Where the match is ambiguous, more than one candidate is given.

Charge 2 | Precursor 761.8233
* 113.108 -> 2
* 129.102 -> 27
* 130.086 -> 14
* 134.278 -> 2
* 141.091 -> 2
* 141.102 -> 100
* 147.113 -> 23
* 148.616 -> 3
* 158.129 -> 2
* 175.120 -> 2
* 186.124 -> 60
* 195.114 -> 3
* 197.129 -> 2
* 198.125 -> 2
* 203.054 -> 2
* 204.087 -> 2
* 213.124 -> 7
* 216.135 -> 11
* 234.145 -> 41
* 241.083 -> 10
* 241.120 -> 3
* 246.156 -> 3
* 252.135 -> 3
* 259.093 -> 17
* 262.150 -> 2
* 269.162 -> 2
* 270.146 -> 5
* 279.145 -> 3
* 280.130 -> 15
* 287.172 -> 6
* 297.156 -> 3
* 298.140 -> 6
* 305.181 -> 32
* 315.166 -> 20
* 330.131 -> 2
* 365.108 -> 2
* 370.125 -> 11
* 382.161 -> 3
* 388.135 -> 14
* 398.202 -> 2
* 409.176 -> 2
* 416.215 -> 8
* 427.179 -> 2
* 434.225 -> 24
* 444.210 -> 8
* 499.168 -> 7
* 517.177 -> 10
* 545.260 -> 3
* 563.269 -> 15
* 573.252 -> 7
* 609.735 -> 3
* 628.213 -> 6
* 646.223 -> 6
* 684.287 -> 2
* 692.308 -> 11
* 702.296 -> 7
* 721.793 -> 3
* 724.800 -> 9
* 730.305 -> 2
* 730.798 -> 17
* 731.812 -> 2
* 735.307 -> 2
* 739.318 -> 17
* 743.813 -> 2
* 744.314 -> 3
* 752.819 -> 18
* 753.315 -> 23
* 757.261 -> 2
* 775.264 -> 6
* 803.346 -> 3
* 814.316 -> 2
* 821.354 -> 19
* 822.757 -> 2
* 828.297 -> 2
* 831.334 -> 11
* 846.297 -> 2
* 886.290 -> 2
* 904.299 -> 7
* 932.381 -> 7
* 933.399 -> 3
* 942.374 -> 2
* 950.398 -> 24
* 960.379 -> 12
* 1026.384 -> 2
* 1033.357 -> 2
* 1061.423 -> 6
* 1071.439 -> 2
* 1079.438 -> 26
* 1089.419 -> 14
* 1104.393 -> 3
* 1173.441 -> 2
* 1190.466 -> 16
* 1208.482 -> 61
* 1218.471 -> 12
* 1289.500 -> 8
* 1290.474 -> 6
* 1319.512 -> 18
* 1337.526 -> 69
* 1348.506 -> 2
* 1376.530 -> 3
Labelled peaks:
ion	m/z
y(1) +K	147.113
y(2) +S	234.145
y(3) +A	305.181
y(4) +E	434.225
y(5) +E	563.269
y(6) +E	692.308
y(7) +E	821.354
y(8) +E	950.398
y(9) +E	1079.438
y(10) +E	1208.482
y(11) +E	1337.526
b(1) +(cam)-K	186.124
b(2) +E	315.166
b(3) +E	444.210
b(4) +E	573.252
b(5) +E	702.296
b(6) +E	831.334
b(7) +E	960.379
b(8) +E	1089.419
b(9) +E	1218.471
b(9) 2+	609.735
b(10) +A	1289.500
b(11) +S	1376.530
y(1)-H2O	129.102
y(1)-NH3	130.086
y(2)-H2O	216.135
y(5)-H2O	545.260
y(7)-H2O	803.346
y(8)-H2O	932.381
y(9)-H2O	1061.423
y(10)-H2O	1190.466
y(11)-H2O	1319.512
b(2)-H2O	297.156
b(2)-NH3	298.140
b(3)-NH3	427.179
b(5)-H2O	684.287
b(6)-NH3	814.316
b(7)-H2O	942.374
a(1)	158.129
a(2)	287.172
a(3)	416.215
prec-H2O 2+	752.819
prec-NH3 2+	753.315
internal EE-H2O	241.083
internal EE	259.093
internal EEA	330.131
internal EEE-H2O	370.125
internal EEE	388.135
internal EEEE	517.177
Candidate: (cam)-KEEEEEEEEASK (75%); or K(cam)EEEEEEEEASK (10%)
Same sequence; the site is what is uncertain.
Protein: Alpha-internexin (Ina, P46660)
Protein positions: 448-459
Taxon: Mus musculus
Observed mass: 1521.632 Da

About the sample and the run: Sample origin: Mus musculus. The sample: genotype: wild type. Digested with trypsin. Instrument: Q Exactive Plus; fragmentation: HCD.